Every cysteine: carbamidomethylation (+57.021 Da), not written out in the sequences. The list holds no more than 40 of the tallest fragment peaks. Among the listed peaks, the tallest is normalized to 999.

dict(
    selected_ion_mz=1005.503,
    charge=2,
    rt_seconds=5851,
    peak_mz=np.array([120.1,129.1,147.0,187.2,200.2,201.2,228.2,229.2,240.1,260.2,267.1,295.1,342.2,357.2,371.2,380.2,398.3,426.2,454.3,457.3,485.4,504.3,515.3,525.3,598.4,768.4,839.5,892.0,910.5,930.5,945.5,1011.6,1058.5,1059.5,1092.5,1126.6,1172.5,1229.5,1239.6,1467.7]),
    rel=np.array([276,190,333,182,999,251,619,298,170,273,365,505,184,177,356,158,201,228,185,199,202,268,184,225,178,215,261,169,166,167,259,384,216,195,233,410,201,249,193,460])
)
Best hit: NISTYAMHFTNLLDELK
Reliability: 90%
Competing matches: none found
Modified residues: none; Calculated mass: 2008.9928 Da; Explained intensity: 39%; Bonds covered: 7 of 16; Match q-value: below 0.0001; Taxon: Salmonella phage; Order not fixed by the main ion series: N1-I2, S3-M7, T10-L13, D14-E15
Annotated peaks: 120.1 Imm-F | 129.1 y1-H2O | 147.0 y1 | 200.2 a2 | 228.2 b2 | 260.2 y2 | 398.3 b4-H2O | 504.3 y4 | 839.5 y14-H2O²⁺ | 892.0 y15²⁺ | 945.5 y8 | 1092.5 y9 | 1229.5 y10

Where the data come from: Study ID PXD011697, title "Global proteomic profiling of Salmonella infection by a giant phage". The sample originates from Salmonella phage SPN3US. Proteolysis was carried out with trypsin. Spectra from Orbitrap Fusion Lumos. MS2 resolution: low (0.5 m/z tolerance).